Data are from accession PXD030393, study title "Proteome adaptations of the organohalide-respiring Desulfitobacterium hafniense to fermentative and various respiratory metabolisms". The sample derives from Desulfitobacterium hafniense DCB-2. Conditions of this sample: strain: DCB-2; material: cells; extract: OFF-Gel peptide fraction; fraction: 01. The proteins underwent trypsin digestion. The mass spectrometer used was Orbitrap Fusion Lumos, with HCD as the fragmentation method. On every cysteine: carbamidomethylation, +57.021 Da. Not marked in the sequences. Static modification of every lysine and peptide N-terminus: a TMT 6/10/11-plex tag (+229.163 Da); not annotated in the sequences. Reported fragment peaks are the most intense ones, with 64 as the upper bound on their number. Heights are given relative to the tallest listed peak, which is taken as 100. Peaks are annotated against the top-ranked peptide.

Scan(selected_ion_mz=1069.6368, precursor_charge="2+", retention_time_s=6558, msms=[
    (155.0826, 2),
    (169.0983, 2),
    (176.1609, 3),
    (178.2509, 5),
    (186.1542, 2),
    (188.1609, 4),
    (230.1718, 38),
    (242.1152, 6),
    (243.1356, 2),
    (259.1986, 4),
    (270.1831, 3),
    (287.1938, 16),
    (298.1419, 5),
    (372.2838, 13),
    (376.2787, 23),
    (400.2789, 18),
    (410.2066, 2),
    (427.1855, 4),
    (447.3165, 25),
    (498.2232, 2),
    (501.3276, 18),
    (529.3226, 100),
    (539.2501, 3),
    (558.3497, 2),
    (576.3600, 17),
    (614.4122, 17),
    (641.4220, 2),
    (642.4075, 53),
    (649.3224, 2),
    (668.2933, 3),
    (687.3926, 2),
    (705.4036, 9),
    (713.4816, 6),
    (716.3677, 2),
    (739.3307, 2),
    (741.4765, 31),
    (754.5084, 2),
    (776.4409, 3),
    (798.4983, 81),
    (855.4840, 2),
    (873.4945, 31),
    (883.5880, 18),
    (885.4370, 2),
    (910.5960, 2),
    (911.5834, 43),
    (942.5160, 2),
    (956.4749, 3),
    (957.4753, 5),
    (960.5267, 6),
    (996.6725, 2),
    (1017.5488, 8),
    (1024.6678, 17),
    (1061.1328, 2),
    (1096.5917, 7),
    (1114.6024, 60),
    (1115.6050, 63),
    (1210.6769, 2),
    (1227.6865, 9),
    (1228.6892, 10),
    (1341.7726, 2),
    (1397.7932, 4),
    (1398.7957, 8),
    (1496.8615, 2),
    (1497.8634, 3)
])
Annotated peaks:
376.28 y1
447.32 y2
576.36 y3
705.40 y4
776.44 y5
873.49 y6
960.53 y7
1017.55 y8
1114.60 y9
1227.69 y10
1397.79 y12
1496.86 y13
287.19 b1
400.28 b2
529.32 b3
642.41 b4
741.48 b5
798.50 b6
911.58 b7
1024.67 b8
558.35 y3-H2O
687.39 y4-H2O
855.48 y6-H2O
942.52 y7-H2O
1096.59 y9-H2O
259.20 a1
372.28 a2
501.33 a3
614.41 a4
713.48 a5
883.59 a7
996.67 a8
155.08 internal-PG
169.10 internal-PA
242.12 internal-PGS
243.14 internal-LE
270.18 internal-IVG
298.14 internal-PAE
410.21 internal-PGSPA
427.19 internal-PAEE
498.22 internal-PAEEA
539.25 internal-PGSPAE
230.17 cleaved tag
1115.61 y9 isotope
1228.69 y10 isotope
Assignment: GLEIVGIIPGSPAEEAK (near certain, 99%)
Monoisotopic mass: 2137.2400 Da | Precursor mass error: +8.9 ppm | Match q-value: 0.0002 | Protein match: Carboxyl-terminal protease (Dhaf_4427, B8FVN0) | Species: Desulfitobacterium hafniense | Measured neutral mass: 2137.259 Da